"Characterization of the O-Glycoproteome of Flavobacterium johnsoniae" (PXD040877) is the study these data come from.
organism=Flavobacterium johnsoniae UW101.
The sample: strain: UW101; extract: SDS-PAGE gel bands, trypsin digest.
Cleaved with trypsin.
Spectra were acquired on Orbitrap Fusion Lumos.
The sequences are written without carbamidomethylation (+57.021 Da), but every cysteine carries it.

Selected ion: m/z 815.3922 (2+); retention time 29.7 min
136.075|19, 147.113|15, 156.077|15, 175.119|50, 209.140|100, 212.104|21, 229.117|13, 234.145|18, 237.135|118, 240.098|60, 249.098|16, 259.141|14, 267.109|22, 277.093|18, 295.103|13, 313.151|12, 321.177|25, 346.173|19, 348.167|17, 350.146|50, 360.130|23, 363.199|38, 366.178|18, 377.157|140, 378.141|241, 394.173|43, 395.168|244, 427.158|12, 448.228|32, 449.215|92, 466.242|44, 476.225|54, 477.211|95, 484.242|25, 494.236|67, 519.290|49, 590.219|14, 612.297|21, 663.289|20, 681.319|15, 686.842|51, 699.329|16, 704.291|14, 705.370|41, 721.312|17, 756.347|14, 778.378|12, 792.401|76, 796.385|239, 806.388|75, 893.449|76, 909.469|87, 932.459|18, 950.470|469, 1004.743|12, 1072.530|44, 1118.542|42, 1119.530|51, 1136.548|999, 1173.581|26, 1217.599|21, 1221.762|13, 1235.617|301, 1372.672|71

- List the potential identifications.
  QEHVWGTSWGVSTR (confidence 99%)

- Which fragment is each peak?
  y1 = 175.119 | y3 = 363.199 | y5 = 519.290 | y6 = 705.370 | y7 = 792.401 | y8 = 893.449 | y9 = 950.470 | y10 = 1136.548 | y11 = 1235.617 | y12 = 1372.672 | y12 2+ = 686.842 | b3 = 395.168 | b4 = 494.236 | y2-NH3 = 259.141 | y3-NH3 = 346.173 | y9-H2O = 932.459 | y10-H2O = 1118.542 | y10-NH3 = 1119.530 | y11-H2O = 1217.599 | b2-H2O = 240.098 | b3-H2O = 377.157 | b3-NH3 = 378.141 | b4-H2O = 476.225 | b4-NH3 = 477.211 | b5-NH3 = 663.289 | a4 = 466.242 | precursor-H2O 2+ = 806.388 | internal HV-CO = 209.140 | internal HV = 237.135 | internal EH-H2O = 249.098 | internal EH = 267.109 | internal EHV-H2O = 348.167 | internal EHV = 366.178